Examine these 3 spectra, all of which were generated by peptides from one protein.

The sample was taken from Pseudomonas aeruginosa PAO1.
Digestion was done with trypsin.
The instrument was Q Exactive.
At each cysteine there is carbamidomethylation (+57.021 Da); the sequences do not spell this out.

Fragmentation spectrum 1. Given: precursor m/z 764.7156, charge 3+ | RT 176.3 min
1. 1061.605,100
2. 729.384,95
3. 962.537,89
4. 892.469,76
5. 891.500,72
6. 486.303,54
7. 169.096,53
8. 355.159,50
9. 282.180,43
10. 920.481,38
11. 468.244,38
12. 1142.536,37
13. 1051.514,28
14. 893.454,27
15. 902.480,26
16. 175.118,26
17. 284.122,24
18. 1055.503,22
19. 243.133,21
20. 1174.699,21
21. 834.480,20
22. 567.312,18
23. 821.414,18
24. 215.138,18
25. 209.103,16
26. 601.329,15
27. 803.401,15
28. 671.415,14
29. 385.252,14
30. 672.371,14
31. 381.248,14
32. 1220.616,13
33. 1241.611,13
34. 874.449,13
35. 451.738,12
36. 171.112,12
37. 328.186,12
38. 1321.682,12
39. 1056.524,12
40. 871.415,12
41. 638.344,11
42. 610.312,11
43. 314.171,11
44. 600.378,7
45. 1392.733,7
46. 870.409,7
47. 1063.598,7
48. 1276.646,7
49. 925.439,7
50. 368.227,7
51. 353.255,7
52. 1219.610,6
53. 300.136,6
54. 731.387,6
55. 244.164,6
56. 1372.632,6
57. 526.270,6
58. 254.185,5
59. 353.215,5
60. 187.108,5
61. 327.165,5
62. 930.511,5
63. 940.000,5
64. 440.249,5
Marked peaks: 175.118: y1, 385.252: y3, 486.303: y4, 601.329: y5, 672.371: y6, 729.384: y7, 892.469: y8, 1055.503: y9, 1142.536: y10, 1241.611: y11, 1372.632: y12, 209.103: b2, 821.414: b8, 920.481: b9, 1051.514: b10, 526.270: b10(2+), 368.227: y3-17, 874.449: y8-18, 803.401: b8-18, 902.480: b9-18, 451.738: b9-18(2+), 1219.610: b12-18, 610.312: b12-18(2+), 169.096: internal SV-18, 187.108: internal SV
Leading candidate: AHPSILDSVMVSYYGADTPLR, 0.99

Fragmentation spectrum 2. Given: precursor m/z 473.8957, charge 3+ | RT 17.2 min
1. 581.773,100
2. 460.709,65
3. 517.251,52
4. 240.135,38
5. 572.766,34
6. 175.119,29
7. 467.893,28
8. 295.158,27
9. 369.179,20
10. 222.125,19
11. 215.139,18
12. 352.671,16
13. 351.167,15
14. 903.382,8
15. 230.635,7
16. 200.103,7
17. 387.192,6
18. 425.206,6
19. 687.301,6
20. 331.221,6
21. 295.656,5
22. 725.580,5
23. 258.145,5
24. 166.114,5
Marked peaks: 175.119: y1, 331.221: y2, 166.114: y2(2+), 230.635: y3(2+), 295.158: y4(2+), 352.671: y5(2+), 460.709: y7(2+), 517.251: y8(2+), 581.773: y9(2+), 258.145: b2, 387.192: b3, 222.125: y3-17(2+), 903.382: y7-17, 572.766: y9-18(2+), 240.135: b2-18, 369.179: b3-18, 467.893: precursor-18(3+)
Leading candidate: EKEISEDEERR, 0.99

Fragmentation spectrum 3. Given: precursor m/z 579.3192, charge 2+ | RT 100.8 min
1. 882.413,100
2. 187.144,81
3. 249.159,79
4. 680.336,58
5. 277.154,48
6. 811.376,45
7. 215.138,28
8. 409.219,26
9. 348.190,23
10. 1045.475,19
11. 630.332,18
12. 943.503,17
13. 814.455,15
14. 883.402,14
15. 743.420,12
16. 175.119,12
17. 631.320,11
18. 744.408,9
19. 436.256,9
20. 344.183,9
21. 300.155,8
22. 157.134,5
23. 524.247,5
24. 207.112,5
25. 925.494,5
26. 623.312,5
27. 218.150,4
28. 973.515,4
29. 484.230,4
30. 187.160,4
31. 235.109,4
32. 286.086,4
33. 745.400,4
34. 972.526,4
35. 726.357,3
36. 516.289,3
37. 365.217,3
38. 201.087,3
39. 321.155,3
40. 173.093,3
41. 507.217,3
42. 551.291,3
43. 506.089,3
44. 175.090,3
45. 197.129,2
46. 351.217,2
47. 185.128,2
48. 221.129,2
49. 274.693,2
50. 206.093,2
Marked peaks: 218.150: y2, 365.217: y3, 436.256: y4, 630.332: y6, 743.420: y7, 814.455: y8, 943.503: y9, 215.138: b2, 344.183: b3, 348.190: y3-17, 925.494: y9-18, 197.129: b2-18, 187.144: a2
Leading candidate: TLEALGHAFAK, 0.99
Likely co-fragmented peptide: LYAMGVDAYR, 2+, precursor 579.78. Ions: 175.119: y1, 277.154: b2, 409.219: y3, 524.247: y4, 623.312: y5, 680.336: y6, 811.376: y7, 882.413: y8, 1045.475: y9

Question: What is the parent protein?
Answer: Ribosome-recycling factor (frr, O82853).

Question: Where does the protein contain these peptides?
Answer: TLEALGHAFAK (16-26), AHPSILDSVMVSYYGADTPLR (32-52), EKEISEDEERR (145-155).

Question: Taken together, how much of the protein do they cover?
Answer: Coverage 23% (43/185 residues).